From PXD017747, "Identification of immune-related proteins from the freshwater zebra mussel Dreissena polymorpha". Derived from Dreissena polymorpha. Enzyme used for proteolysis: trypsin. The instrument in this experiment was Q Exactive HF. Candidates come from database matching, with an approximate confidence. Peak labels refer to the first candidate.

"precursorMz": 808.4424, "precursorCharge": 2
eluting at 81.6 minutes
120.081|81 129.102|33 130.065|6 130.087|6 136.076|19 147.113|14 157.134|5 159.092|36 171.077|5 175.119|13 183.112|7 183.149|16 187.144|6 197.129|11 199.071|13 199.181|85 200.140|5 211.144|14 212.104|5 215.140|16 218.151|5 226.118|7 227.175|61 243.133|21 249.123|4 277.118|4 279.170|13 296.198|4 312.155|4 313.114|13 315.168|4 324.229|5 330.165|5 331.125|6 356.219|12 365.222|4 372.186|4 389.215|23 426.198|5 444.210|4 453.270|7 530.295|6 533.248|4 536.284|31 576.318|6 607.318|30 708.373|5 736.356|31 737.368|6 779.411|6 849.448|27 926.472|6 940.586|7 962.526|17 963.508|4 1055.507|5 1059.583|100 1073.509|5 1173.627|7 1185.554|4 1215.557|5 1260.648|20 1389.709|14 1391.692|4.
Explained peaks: y1 +K = 147.113; y2 +A = 218.151; y4 +GN = 389.215; y5 +F = 536.284; y6 +A = 607.318; y7 +E = 736.356; y8 +L = 849.448; y9 +L = 962.526; y10 +P = 1059.583; y10++ = 530.295; y11 +N = 1173.627; y12 +S = 1260.648; y13 +E = 1389.709; b2 +IL = 227.175; b3 +E = 356.219; y1-H2O = 129.102; y1-NH3 = 130.087; y2-H2O = 200.140; y3-NH3 = 315.168; y4-NH3 = 372.186; a2 = 199.181; internal-PL-CO = 183.149; internal-PL = 211.144; internal-NP = 212.104; internal-LE-CO = 215.140; internal-LE = 243.133; internal-LES-H2O = 312.155; internal-ESN-H2O = 313.114; internal-PLL = 324.229; internal-LES = 330.165; internal-ESN = 331.125; internal-LESN = 444.210; internal-PLLE = 453.270; imm. F = 120.081
Suggested sequence: ILESNPLLEAFGNAK [99%]
Error: +5.3 ppm; Backbone bonds with an ion: 12 of 14; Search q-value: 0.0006; Specificity: one end was not made by the enzyme; Stretches of unproven order: G12-N13